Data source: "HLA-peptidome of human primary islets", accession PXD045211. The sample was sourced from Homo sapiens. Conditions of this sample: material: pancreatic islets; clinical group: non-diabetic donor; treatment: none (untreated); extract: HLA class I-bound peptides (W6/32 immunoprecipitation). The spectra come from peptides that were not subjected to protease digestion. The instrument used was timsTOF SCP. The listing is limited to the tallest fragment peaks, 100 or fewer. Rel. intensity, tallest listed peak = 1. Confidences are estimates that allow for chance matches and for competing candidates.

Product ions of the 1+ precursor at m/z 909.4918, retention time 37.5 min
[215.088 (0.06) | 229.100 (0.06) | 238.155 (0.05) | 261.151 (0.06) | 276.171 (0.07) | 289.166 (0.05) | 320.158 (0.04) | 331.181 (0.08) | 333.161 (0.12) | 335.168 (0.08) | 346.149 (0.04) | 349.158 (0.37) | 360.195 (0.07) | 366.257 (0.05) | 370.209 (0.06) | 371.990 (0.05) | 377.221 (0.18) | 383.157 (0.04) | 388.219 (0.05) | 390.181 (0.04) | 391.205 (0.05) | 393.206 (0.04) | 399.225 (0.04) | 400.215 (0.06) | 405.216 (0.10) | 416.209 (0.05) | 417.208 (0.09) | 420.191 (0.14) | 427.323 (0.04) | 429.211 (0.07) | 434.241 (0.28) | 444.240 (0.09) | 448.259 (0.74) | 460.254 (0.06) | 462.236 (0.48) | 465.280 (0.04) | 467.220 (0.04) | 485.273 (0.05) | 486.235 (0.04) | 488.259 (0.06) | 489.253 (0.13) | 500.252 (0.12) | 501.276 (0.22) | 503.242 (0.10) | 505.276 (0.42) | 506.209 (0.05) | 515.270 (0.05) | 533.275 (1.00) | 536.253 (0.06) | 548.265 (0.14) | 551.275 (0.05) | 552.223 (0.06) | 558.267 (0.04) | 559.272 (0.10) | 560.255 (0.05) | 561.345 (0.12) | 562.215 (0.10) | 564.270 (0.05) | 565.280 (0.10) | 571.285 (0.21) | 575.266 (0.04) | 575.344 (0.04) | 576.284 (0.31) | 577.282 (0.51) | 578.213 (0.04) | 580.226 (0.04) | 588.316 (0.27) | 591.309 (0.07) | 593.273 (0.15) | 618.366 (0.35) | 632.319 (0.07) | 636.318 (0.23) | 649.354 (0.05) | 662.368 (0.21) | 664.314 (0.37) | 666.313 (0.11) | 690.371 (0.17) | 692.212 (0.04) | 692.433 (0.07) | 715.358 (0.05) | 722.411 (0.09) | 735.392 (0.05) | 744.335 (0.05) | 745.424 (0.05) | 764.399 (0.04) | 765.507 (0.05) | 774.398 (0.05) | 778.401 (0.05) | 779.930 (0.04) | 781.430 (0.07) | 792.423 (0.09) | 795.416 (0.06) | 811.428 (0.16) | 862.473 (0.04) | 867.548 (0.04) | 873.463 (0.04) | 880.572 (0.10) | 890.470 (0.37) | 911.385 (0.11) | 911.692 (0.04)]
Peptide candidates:
1. GAYGLAMKV, probability 0.99
Mass error: +6.1 ppm
Intensity explained: 37%
Bond coverage: 6 of 8
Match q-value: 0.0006
Assigned peaks: internal AMK (331.181); y(3) (377.221); internal AYGL (405.216); a(5) (434.241); y(4) (448.259); b(5) (462.236); a(6) (505.276); b(6) (533.275); y(5) (561.345); y(6) (618.366); a(7) (636.318); b(7) (664.314); y(7)-NH3 (764.399); b(8)-H2O (774.398); y(7) (781.430)